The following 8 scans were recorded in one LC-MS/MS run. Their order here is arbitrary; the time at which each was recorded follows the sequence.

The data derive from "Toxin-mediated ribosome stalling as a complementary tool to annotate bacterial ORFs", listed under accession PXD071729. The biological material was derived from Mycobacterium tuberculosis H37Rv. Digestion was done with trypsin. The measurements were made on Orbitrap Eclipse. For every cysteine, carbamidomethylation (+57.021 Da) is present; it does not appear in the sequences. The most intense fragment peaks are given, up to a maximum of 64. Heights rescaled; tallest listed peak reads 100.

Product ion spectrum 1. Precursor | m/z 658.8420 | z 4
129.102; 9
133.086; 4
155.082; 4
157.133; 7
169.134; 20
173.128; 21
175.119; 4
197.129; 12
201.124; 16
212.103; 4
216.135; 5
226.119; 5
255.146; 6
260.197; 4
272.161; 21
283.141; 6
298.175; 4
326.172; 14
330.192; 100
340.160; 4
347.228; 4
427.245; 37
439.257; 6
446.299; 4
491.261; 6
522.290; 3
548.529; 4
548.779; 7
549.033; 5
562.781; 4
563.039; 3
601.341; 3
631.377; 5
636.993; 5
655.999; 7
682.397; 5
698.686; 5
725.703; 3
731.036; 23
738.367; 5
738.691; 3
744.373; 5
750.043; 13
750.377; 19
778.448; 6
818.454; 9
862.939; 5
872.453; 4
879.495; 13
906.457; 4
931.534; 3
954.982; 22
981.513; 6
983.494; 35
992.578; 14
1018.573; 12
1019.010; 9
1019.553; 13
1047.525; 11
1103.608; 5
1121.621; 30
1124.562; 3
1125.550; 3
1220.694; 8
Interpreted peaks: y1 +R at 175.119, y6 at 682.397, y9 +PSD at 981.513, y9^2 at 491.261, y16^2 at 862.939, y17^2 +S at 906.457, y18^2 +P at 954.982, y18^3 at 636.993, y19^2 +G at 983.494, y19^3 at 655.999, y20^2 +A at 1019.010, y21^2 +G at 1047.525, y21^3 at 698.686, y22^3 +P at 731.036, y23^2 +G at 1124.562, y23^3 at 750.043, b2 +TV at 201.124, b3 +A at 272.161, a2 at 173.128, int. GPG at 212.103, int. PGA at 226.119, int. GPGA at 283.141, y23^3 iso1 at 750.377
Peptide: TVAIGPGAGPSSTRPSSQPSDLHSGLR [99%]
tR = 120.6 min

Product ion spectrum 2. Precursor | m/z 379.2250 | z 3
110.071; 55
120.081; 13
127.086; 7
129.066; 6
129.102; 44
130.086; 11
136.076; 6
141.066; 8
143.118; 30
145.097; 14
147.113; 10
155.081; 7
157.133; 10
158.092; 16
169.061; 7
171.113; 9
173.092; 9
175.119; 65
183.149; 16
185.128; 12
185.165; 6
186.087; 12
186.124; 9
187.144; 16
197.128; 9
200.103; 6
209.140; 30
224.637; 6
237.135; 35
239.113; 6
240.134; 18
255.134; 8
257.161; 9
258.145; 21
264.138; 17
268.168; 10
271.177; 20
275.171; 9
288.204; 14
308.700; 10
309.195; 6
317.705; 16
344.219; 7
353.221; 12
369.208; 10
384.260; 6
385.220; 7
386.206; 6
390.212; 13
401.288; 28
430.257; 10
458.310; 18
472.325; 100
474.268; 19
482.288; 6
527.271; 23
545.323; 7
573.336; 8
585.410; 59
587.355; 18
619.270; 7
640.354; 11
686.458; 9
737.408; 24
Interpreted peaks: y1 +K at 147.113, y2 +Q at 275.171, y4 +AQ at 474.268, y5 +V at 573.336, b2 +HV at 237.135, y1-H2O at 129.102, y1-NH3 at 130.086, y2-H2O at 257.161, y2-NH3 at 258.145, y3-H2O at 385.220, y3-NH3 at 386.206, b5-H2O at 545.323, a2 at 209.140, immonium H at 110.071
Peptide: HVKPTVAQQK [99%]
Likely also present: ATIALLR, charge 2, m/z 379.25; its peaks: b2 at 173.092, y1 at 175.119, y2 at 288.204, y3 at 401.288, y4 at 472.325, y5 at 585.410, y6 at 686.458
tR = 98.9 min

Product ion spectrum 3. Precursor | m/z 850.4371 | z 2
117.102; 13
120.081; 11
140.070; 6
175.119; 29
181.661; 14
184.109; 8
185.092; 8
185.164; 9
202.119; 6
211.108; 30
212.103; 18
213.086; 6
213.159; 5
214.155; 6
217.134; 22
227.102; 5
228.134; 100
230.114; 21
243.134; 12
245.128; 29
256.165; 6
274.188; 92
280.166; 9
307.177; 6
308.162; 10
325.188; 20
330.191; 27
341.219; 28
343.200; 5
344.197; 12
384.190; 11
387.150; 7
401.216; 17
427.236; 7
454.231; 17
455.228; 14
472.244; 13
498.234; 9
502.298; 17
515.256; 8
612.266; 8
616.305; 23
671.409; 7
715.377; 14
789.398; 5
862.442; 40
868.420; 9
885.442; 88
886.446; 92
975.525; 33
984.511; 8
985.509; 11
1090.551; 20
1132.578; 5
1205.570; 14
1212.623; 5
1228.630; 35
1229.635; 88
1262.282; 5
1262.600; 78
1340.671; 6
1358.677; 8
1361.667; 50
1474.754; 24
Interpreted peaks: y1 +R at 175.119, y2 +V at 274.188, y4 +LD at 502.298, y9 at 885.442, y10 +V at 984.511, y12 +PF at 1228.630, b2 +QT at 230.114, b3 +L at 343.200, b4 +E at 472.244, y9-NH3 at 868.420, b2-H2O at 212.103, b2-NH3 at 213.086, b3-H2O at 325.188, b4-H2O at 454.231, a2 at 202.119, int. PFV at 344.197, int. FVPG at 401.216, immonium F at 120.081, y9 iso1 at 886.446
Peptide: QTLEPFVPGGGDLDVR [99%]
tR = 105.3 min

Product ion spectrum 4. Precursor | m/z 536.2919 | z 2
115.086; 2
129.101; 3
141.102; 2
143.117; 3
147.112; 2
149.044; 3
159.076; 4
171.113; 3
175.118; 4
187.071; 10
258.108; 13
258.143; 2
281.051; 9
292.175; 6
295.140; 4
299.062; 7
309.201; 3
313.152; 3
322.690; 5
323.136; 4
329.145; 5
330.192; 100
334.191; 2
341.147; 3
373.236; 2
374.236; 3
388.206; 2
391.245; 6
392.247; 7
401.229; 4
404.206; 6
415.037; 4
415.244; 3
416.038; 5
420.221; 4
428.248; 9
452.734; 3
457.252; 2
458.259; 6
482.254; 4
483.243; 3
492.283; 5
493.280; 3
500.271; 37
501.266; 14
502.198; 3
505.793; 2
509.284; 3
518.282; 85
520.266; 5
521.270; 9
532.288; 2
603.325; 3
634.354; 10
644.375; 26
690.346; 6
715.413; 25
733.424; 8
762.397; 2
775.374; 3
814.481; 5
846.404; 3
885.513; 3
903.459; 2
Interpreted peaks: y1 +R at 175.118, y6 at 644.375, y6^2 at 322.690, y7 +A at 715.413, y8 +V at 814.481, y9 +A at 885.513, b2 +GE at 187.071, b3 +A at 258.108, a2 at 159.076
Peptide: GEAVAPTATVR [99%]
tR = 38.3 min

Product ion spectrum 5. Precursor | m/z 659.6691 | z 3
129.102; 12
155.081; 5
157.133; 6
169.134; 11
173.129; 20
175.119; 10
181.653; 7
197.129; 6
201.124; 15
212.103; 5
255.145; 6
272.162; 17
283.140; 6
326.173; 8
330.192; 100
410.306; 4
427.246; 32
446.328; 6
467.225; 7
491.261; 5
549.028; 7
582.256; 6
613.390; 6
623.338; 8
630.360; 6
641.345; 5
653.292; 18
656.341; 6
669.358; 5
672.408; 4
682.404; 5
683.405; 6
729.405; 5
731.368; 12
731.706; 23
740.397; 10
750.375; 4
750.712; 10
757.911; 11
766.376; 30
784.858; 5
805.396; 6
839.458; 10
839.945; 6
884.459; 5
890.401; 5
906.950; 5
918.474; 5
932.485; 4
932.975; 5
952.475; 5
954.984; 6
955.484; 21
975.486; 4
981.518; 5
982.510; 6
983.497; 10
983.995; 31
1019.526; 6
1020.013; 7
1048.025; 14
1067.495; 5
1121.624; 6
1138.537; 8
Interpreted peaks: y1 +R at 175.119, y3 +YE at 467.225, y4 +D at 582.256, y5 +A at 653.292, y6 +L at 766.376, y8 +SV at 952.475, y9 +D at 1067.495, y10 +A at 1138.537, b7 at 669.358, b8 +A at 740.397, b9 +V at 839.458
Peptide: AQAELGVAVADSVLADYER [99%]
Likely also present: TVAIGPGAGPSSTRPSSQPSDLHSGLR, charge 4, m/z 658.84; its peaks: b2 at 201.124, b3 at 272.162, y6 at 682.404, y8 at 884.459, y9 at 981.518
tR = 121.0 min

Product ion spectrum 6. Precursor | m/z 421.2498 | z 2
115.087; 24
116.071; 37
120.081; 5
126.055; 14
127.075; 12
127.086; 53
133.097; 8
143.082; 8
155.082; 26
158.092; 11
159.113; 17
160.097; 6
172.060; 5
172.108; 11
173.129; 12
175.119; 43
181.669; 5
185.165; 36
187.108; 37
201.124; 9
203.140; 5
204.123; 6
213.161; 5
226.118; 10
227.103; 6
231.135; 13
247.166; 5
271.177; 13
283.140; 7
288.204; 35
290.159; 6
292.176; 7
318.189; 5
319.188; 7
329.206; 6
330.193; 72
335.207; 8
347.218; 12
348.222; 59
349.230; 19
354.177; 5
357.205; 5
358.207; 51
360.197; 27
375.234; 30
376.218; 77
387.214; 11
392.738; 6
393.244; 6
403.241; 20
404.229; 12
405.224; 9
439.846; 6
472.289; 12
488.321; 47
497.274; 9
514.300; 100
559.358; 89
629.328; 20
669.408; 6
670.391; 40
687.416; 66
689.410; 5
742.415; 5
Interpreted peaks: y1 +R at 175.119, y2 +L at 288.204, y3 +S at 375.234, y4 +L at 488.321, y5 +A at 559.358, y6 +Q at 687.416, y7^2 +P at 392.738, b2 +GP at 155.082, b3 +Q at 283.140, b4 +A at 354.177, y1-NH3 at 158.092, y2-NH3 at 271.177, y3-NH3 at 358.207, y6-H2O at 669.408, y6-NH3 at 670.391, y6-H2O^2 at 335.207, a2 at 127.086, int. PQALS at 497.274
Peptide: GPQALSLR [99%]
tR = 50.1 min

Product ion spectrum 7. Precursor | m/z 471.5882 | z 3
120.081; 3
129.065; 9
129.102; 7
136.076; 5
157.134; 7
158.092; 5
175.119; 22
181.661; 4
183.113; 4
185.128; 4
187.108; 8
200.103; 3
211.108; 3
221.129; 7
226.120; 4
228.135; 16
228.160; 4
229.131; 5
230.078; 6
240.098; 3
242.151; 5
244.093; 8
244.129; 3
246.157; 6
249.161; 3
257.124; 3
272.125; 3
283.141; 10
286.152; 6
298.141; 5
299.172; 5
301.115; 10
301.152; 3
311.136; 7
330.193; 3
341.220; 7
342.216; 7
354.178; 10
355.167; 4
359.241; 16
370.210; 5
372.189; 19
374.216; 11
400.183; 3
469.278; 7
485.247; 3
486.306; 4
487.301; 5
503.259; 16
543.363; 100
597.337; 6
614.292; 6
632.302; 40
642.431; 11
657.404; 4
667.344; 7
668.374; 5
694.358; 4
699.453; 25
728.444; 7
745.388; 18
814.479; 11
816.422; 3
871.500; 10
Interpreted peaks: y1 +R at 175.119, y3 +AQ at 374.216, y4 +E at 503.259, y5 +E at 632.302, y6 +I at 745.388, y7 +A at 816.422, b2 +VQ at 228.135, b3 +I at 341.220, b4 +Q at 469.278, b5 +Q at 597.337, b6 +A at 668.374, y1-NH3 at 158.092, y2-NH3 at 286.152, y4-H2O at 485.247, y5-H2O at 614.292, b2-NH3 at 211.108, int. QIQ at 370.210
Peptide: VQIQQAIEEAQR [99%]
Likely also present: AGDGVAILAR, charge 2, m/z 471.77; its peaks: b2 at 129.065, b3 at 244.093, y2 at 246.157, b4 at 301.115, y3 at 359.241, b5 at 400.183, y5 at 543.363, y6 at 642.431, y7 at 699.453, y8 at 814.479, y9 at 871.500
tR = 89.8 min

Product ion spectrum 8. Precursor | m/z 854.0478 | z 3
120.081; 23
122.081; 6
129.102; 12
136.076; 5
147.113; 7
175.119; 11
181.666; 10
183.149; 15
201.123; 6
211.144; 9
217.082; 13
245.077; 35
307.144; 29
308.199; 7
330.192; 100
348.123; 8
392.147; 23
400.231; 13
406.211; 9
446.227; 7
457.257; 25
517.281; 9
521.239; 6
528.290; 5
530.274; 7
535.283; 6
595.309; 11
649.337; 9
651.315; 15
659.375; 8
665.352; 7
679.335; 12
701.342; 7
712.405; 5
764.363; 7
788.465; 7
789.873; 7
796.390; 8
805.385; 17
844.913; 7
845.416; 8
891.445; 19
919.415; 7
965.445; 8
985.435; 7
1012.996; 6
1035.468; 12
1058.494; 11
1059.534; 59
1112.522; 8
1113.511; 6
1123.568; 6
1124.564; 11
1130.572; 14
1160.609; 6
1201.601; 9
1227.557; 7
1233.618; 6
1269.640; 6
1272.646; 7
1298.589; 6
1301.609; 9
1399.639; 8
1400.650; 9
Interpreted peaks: y1 +R at 175.119, y4 +PGA at 400.231, y5 +Q at 528.290, y6 +H at 665.352, y8 +PE at 891.445, y8^2 at 446.227, y10 +PA at 1059.534, y10^2 at 530.274, y11 +A at 1130.572, y12 +A at 1201.601, y13 +A at 1272.646, y16^2 +GFD at 796.390, y18^2 +DM at 919.415, y20^2 +TM at 1035.468, b2 +DE at 245.077, b3 +F at 392.147, a2 at 217.082, int. TMD at 348.123, immonium F at 120.081
Peptide: DEFVTMDMGFDAAAPAPEHQPGAR [99%]
tR = 120.2 min